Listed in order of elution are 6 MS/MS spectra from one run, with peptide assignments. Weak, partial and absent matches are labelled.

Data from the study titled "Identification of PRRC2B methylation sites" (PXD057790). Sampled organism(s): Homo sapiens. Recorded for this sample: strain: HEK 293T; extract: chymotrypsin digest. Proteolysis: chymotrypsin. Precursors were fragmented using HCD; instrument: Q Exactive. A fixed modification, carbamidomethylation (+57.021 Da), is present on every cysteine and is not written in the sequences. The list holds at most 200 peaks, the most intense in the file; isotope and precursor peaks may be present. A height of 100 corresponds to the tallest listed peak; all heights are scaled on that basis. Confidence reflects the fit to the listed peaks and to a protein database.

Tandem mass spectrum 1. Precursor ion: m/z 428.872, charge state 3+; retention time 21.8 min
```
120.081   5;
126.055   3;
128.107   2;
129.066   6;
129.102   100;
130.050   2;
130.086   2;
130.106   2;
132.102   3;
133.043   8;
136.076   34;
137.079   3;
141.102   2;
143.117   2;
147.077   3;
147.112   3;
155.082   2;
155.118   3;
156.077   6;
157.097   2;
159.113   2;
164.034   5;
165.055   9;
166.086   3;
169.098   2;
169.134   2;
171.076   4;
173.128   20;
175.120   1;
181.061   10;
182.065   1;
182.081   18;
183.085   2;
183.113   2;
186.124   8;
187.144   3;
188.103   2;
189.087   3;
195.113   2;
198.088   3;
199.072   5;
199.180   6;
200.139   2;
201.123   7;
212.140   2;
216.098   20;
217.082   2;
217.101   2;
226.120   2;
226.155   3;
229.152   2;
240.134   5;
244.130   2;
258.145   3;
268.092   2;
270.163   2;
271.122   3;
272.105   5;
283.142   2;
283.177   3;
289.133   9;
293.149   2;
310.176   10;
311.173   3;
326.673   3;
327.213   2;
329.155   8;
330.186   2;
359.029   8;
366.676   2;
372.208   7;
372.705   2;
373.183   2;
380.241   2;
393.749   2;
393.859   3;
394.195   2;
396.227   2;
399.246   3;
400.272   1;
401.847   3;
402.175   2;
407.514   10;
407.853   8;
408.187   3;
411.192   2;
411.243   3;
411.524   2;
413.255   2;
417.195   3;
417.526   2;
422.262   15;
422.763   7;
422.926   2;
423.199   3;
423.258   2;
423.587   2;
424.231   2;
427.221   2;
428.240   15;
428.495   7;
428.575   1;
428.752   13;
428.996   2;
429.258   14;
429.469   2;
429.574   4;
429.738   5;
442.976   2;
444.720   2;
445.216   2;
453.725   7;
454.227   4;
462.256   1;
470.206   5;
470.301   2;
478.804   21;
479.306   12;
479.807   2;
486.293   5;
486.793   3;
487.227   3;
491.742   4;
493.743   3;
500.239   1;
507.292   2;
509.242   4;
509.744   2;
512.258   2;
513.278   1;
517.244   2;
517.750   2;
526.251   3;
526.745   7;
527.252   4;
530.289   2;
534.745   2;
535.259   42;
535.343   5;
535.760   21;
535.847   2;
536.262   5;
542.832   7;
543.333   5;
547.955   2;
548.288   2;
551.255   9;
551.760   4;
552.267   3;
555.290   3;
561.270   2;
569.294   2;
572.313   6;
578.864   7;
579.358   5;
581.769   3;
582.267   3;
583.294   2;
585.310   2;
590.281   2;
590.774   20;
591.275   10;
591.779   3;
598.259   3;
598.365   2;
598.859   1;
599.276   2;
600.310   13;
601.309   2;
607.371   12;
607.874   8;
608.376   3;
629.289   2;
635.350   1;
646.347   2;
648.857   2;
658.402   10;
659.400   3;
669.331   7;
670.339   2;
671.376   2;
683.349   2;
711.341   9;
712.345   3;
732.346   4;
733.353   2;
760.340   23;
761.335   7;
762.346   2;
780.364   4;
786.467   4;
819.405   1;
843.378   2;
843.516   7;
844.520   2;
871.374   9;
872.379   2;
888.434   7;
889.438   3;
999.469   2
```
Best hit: SQSERNLCKY
Match probability: 99%
Other contenders: nothing close
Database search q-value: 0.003
Source protein: Zinc finger CCCH-type antiviral protein 1 (ZC3HAV1, Q7Z2W4)
Location: 99-108
Order taken from the database: S1-Q2, R5-N6
Assigned peaks:
m/z 133.043: immonium C(cam)
m/z 136.076: immonium Y
m/z 137.079: immonium Y M+1
m/z 147.077: y2-NH3²⁺
m/z 182.081: y1
m/z 183.085: y1 M+1
m/z 188.103: a2
m/z 198.088: b2-H2O
m/z 199.072: b2-NH3
m/z 216.098: b2
m/z 217.101: b2 M+1
m/z 293.149: y2-NH3
m/z 310.176: y2
m/z 373.183: internal SER
m/z 423.199: p-NH3³⁺
m/z 427.221: y6²⁺
m/z 470.206: y3
m/z 487.227: internal SERN
m/z 491.742: y7²⁺
m/z 513.278: internal ERNL
m/z 526.251: y8-H2O²⁺
m/z 526.745: y8-NH3²⁺
m/z 535.259: y8²⁺
m/z 535.760: y8²⁺ M+1
m/z 536.262: y8²⁺ M+2
m/z 583.294: y4
m/z 590.281: y9-H2O²⁺
m/z 590.774: y9-NH3²⁺
m/z 591.275: y9-NH3²⁺ M+1
m/z 591.779: y9-NH3²⁺ M+2

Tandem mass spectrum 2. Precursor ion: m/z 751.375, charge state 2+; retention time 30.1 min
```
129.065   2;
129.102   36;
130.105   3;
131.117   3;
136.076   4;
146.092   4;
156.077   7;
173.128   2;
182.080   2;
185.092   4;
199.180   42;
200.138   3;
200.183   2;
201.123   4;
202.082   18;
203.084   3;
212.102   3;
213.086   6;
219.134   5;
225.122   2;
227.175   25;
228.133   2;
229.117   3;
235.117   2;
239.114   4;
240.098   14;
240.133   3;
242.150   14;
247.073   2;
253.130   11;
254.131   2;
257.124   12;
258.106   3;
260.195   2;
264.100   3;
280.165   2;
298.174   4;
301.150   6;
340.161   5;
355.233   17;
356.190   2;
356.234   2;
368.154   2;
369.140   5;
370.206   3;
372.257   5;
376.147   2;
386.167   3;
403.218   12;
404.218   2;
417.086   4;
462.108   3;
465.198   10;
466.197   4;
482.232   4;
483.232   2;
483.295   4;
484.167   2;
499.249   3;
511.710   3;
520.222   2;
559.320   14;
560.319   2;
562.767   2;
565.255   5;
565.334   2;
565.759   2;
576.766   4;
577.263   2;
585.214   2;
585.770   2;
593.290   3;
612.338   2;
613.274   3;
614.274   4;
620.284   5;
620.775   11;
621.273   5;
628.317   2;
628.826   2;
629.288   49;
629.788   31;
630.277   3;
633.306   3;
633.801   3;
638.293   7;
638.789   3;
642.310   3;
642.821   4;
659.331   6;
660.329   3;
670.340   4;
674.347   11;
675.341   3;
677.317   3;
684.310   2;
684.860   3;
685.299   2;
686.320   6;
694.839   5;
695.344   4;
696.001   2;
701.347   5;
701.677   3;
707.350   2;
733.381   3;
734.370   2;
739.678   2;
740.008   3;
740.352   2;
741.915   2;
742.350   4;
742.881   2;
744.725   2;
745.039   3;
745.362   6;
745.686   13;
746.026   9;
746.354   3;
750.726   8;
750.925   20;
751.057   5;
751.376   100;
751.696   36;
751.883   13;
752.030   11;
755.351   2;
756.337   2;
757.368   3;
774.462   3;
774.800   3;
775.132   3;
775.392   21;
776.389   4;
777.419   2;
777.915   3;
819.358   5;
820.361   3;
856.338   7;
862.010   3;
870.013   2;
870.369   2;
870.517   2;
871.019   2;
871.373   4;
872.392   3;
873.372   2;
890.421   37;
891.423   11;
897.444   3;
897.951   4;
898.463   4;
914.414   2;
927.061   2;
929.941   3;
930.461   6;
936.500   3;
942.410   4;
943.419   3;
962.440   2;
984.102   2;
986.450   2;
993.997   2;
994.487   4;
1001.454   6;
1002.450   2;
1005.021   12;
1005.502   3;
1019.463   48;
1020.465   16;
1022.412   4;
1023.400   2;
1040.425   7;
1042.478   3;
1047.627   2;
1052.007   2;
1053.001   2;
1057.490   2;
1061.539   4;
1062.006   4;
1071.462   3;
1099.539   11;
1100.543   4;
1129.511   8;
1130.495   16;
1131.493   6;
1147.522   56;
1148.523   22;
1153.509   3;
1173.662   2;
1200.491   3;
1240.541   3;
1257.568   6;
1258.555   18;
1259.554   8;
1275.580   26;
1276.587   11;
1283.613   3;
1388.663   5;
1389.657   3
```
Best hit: none found

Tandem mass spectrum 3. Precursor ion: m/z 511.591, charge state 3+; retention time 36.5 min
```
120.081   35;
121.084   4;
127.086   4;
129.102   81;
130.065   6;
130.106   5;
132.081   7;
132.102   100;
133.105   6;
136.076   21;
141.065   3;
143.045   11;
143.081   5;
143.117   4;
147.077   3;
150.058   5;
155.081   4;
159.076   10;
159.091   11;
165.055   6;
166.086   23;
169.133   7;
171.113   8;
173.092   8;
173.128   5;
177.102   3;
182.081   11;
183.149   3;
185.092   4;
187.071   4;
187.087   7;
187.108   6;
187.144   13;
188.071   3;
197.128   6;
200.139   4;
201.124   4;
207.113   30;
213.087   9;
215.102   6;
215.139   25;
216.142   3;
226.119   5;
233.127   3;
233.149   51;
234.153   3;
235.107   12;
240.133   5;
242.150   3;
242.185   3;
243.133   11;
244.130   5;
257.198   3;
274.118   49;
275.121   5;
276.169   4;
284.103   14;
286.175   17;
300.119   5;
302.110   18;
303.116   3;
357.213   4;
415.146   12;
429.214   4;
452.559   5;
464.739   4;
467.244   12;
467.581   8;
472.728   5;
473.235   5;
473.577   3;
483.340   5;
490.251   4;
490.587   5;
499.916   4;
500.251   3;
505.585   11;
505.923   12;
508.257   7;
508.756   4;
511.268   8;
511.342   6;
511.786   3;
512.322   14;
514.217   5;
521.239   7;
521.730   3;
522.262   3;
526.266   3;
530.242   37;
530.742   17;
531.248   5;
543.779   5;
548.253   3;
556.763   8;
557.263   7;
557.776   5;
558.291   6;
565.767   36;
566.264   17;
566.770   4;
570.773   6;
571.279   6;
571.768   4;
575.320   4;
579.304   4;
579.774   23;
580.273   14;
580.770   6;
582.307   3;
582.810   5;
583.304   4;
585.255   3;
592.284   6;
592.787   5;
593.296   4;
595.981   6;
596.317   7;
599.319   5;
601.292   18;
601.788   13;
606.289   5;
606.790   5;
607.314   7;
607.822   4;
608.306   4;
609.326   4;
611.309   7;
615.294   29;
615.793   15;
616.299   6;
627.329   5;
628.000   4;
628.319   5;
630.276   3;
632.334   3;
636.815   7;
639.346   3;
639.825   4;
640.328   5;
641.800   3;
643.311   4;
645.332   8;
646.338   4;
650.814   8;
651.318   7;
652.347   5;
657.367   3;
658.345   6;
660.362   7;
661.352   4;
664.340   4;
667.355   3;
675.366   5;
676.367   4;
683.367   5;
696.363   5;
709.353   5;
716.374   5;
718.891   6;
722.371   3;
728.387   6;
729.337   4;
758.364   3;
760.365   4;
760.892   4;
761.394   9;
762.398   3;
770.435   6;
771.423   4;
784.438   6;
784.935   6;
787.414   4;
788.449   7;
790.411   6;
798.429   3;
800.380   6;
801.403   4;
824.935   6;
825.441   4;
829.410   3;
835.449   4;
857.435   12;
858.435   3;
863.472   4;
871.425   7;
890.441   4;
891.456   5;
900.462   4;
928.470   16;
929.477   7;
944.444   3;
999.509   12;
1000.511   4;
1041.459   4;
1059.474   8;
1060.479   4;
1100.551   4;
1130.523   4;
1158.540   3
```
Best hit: DWKKSPDSDVAATL
Match probability: 99%
Other contenders: nothing close
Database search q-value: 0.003
Source protein: Eukaryotic translation initiation factor 5B (EIF5B, O60841)
Location: 763-776
Order taken from the database: D1-W2, K3-S5, P6-D7
Assigned peaks:
m/z 132.102: y1
m/z 133.105: y1 M+1
m/z 143.081: internal AA
m/z 143.117: internal VA-CO
m/z 155.081: internal AT-H2O
m/z 159.091: immonium W
m/z 171.113: internal VA
m/z 173.092: internal AT
m/z 185.092: internal SP
m/z 187.108: internal DV-CO
m/z 213.087: internal PD
m/z 215.102: internal DV
m/z 215.139: y2-H2O
m/z 216.142: y2-H2O M+1
m/z 226.119: internal AAT-H2O
m/z 233.149: y2
m/z 234.153: y2 M+1
m/z 242.150: internal VAA
m/z 244.130: internal AAT
m/z 257.198: internal KK
m/z 274.118: a2
m/z 275.121: a2 M+1
m/z 284.103: b2-H2O
m/z 286.175: y3-H2O
m/z 300.119: internal SPD
m/z 302.110: b2
m/z 303.116: b2 M+1
m/z 357.213: y4-H2O
m/z 415.146: internal PDSD
m/z 429.214: b7²⁺
m/z 472.728: b8²⁺
m/z 505.585: p-H2O³⁺
m/z 505.923: p-H2O³⁺ M+1
m/z 514.217: internal PDSDV
m/z 521.239: b9-H2O²⁺
m/z 521.730: b9-NH3²⁺
m/z 530.242: b9²⁺
m/z 530.742: b9²⁺ M+1
m/z 531.248: b9²⁺ M+2
m/z 570.773: b10-H2O²⁺
m/z 571.279: b10-H2O²⁺ M+1
m/z 579.774: b10²⁺
m/z 580.273: b10²⁺ M+1
m/z 580.770: b10²⁺ M+2
m/z 585.255: internal PDSDVA
m/z 606.289: b11-H2O²⁺
m/z 606.790: b11-H2O²⁺ M+1
m/z 615.294: b11²⁺
m/z 615.793: b11²⁺ M+1
m/z 616.299: b11²⁺ M+2
m/z 627.329: b5-H2O
m/z 641.800: b12-H2O²⁺
m/z 645.332: b5
m/z 646.338: b5 M+1
m/z 650.814: b12²⁺
m/z 651.318: b12²⁺ M+1
m/z 658.345: y7-H2O
m/z 944.444: b8
m/z 1041.459: b9-H2O
m/z 1059.474: b9
m/z 1060.479: b9 M+1
m/z 1158.540: b10

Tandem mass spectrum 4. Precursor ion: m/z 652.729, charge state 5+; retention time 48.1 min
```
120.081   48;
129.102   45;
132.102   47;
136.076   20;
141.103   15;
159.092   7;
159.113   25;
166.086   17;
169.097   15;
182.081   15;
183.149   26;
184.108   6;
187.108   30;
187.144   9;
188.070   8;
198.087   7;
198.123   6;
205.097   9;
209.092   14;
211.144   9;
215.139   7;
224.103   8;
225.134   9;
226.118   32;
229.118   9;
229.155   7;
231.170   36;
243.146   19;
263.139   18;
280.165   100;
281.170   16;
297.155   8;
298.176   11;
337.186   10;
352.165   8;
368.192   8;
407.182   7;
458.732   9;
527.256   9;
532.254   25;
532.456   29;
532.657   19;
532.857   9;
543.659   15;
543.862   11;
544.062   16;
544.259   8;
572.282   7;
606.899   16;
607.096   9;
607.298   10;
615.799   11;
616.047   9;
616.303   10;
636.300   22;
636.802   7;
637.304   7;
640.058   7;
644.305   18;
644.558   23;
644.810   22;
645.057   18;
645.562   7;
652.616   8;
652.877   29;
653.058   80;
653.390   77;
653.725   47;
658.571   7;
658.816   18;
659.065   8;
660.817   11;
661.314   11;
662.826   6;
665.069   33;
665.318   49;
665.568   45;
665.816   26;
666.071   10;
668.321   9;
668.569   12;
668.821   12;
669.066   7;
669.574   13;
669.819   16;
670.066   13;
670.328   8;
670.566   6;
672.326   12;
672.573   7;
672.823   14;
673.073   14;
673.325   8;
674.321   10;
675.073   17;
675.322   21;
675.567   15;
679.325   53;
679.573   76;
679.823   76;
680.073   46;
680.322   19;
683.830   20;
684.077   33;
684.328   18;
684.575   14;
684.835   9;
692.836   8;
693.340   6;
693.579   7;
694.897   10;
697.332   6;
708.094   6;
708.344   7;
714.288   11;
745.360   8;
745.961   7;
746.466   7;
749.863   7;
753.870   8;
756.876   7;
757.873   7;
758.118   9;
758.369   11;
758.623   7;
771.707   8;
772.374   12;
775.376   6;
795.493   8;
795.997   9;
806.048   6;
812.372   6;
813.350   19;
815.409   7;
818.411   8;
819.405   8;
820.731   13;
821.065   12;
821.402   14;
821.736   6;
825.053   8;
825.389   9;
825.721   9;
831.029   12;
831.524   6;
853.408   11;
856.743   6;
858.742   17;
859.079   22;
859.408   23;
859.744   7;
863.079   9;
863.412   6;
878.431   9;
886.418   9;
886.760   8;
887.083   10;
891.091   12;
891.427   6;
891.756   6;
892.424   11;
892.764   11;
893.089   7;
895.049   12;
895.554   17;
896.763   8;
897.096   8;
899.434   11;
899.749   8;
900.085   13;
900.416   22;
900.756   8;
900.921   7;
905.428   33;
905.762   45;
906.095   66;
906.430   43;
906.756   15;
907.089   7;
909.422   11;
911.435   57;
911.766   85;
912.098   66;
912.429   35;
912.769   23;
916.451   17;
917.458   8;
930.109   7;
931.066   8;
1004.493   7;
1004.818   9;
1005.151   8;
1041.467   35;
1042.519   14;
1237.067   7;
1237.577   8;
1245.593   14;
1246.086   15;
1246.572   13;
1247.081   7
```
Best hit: NKPKSEMTPEELQKREEEEFNTGPLSVL
Match probability: 90%
Other contenders: nothing close
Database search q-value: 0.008
Source protein: Small nuclear ribonucleoprotein Sm D2 (SNRPD2, P62316)
Location: 5-32
Order taken from the database: N1-K2, P3-M7, P9-E11, K14-E19, P24-S26
Assigned peaks:
m/z 120.081: immonium F
m/z 132.102: y1
m/z 225.134: b2-H2O
m/z 226.118: b2-NH3
m/z 231.170: y2
m/z 243.146: b2
m/z 458.732: b8²⁺
m/z 636.300: b11²⁺
m/z 636.802: b11²⁺ M+1
m/z 637.304: b11²⁺ M+2
m/z 683.830: b12-H2O²⁺
m/z 684.328: b12-H2O²⁺ M+1
m/z 684.835: b12-H2O²⁺ M+2
m/z 692.836: b12²⁺
m/z 693.340: b12²⁺ M+1
m/z 756.876: b13²⁺
m/z 771.707: b19³⁺
m/z 815.409: b7
m/z 820.731: b20³⁺
m/z 821.065: b20³⁺ M+1
m/z 821.402: b20³⁺ M+2
m/z 821.736: b20³⁺ M+3
m/z 858.742: b21³⁺
m/z 859.079: b21³⁺ M+1
m/z 859.408: b21³⁺ M+2
m/z 859.744: b21³⁺ M+3
m/z 892.424: b22³⁺
m/z 892.764: b22³⁺ M+1
m/z 899.434: b8-NH3
m/z 911.435: b23³⁺
m/z 911.766: b23³⁺ M+1
m/z 912.098: b23³⁺ M+2
m/z 912.429: b23³⁺ M+3
m/z 916.451: b8
m/z 917.458: b8 M+1

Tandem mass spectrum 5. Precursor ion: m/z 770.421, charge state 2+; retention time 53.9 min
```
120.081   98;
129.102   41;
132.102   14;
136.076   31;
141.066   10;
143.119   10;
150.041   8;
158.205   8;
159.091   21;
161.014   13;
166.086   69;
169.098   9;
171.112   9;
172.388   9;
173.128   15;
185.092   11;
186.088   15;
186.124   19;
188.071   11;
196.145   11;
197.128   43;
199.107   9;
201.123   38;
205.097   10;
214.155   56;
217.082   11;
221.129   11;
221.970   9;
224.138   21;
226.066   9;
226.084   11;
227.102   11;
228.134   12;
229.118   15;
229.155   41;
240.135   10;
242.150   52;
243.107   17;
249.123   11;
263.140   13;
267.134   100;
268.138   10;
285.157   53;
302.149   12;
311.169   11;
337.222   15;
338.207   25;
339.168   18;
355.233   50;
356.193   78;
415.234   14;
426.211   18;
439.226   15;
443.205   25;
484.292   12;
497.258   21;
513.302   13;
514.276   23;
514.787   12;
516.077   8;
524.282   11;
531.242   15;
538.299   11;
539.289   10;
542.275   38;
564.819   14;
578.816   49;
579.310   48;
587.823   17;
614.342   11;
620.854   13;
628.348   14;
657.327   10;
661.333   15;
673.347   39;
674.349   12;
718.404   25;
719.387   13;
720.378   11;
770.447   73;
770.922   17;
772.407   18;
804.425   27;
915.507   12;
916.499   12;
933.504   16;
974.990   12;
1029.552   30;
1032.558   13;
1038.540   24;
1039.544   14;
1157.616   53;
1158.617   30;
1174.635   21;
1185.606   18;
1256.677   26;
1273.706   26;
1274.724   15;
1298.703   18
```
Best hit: QLLFPHPVNQVTF
Match probability: 99%
Other contenders: nothing close
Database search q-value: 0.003
Source protein: Elongator complex protein 1 (ELP1, O95163)
Location: 417-429
Order taken from the database: Q1-L2, P5-H6, P7-Q10
Assigned peaks:
m/z 120.081: immonium F
m/z 166.086: y1
m/z 173.128: internal VT-CO
m/z 197.128: internal PV
m/z 201.123: internal VT
m/z 214.155: a2
m/z 224.138: b2-H2O
m/z 228.134: internal QV
m/z 242.150: b2
m/z 243.107: internal NQ
m/z 249.123: y2-H2O
m/z 267.134: y2
m/z 268.138: y2 M+1
m/z 311.169: internal PVN
m/z 337.222: b3-H2O
m/z 338.207: b3-NH3
m/z 355.233: b3
m/z 484.292: b4-H2O
m/z 514.787: b9-H2O²⁺
m/z 538.299: internal PVNQV
m/z 578.816: b10-H2O²⁺
m/z 587.823: b10²⁺
m/z 628.348: b11-H2O²⁺
m/z 718.404: b6-H2O
m/z 719.387: b6-NH3
m/z 804.425: y7
m/z 915.507: b8-NH3
m/z 1029.552: b9-NH3
m/z 1038.540: y9
m/z 1039.544: y9 M+1
m/z 1157.616: b10-NH3
m/z 1158.617: b10-NH3 M+1
m/z 1174.635: b10
m/z 1185.606: y10
m/z 1256.677: b11-NH3
m/z 1273.706: b11

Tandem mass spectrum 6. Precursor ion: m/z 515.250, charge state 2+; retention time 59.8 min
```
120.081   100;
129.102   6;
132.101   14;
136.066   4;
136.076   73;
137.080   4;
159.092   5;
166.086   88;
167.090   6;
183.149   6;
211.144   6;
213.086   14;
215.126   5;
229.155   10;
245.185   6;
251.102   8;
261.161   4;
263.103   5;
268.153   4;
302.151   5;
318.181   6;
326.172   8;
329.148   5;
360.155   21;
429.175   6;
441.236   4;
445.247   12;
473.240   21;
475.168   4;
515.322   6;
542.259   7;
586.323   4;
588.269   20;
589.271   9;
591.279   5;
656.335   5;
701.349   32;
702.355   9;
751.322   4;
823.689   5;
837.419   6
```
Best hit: LPDFLDYF
Match probability: 95%
Other contenders: nothing close
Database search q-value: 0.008
Order taken from the database: L1-P2
Assigned peaks:
m/z 120.081: immonium F
m/z 136.076: immonium Y
m/z 137.080: immonium Y M+1
m/z 166.086: y1
m/z 167.090: y1 M+1
m/z 183.149: a2
m/z 211.144: b2
m/z 213.086: internal PD
m/z 261.161: internal FL
m/z 263.103: internal DF
m/z 326.172: b3
m/z 329.148: y2
m/z 360.155: internal PDF
m/z 445.247: a4
m/z 473.240: b4
m/z 586.323: b5
m/z 588.269: internal PDFLD
m/z 589.271: internal PDFLD M+1
m/z 701.349: b6
m/z 702.355: b6 M+1